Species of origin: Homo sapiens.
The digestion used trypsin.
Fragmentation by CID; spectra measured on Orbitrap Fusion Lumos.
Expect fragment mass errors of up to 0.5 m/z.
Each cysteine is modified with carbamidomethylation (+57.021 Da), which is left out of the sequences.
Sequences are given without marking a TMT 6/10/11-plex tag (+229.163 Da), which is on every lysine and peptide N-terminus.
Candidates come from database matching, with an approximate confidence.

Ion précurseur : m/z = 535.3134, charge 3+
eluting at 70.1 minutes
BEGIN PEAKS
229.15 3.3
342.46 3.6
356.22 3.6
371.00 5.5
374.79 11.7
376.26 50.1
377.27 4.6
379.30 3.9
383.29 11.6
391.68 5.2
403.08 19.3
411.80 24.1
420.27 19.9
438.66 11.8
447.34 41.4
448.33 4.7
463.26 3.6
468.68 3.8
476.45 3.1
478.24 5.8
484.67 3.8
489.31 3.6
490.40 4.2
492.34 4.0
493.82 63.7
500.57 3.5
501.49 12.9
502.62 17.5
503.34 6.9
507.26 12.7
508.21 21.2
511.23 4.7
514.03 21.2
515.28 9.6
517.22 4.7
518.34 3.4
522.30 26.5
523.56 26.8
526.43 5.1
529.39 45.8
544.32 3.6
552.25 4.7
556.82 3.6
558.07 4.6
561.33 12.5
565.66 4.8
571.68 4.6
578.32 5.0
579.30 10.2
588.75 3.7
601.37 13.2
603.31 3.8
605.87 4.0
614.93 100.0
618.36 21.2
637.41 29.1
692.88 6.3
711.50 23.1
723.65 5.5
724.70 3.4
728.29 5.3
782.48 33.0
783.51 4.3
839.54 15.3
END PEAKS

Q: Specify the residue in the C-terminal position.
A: That is lysine (K).

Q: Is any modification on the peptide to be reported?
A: Yes, the peptide is modified: oxidation on M8.

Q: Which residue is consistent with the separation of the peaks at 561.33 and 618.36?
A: Gap 57.03: glycine (G), residue mass 57.02.

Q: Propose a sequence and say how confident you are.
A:
1. LSAPLAGM[Oxidation]GNAK - firm

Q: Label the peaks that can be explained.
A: 376.26 [y1], 377.27 [y1 13C], 420.27 [b7^2], 447.34 [y2], 448.33 [y2 13C], 493.82 [b8^2], 522.30 [b9^2], 529.39 [parent-H2O^3], 561.33 [y3], 601.37 [y4-NH3], 614.93 [b11^2], 618.36 [y4], 711.50 [b5], 782.48 [b6], 783.51 [b6 13C], 839.54 [b7]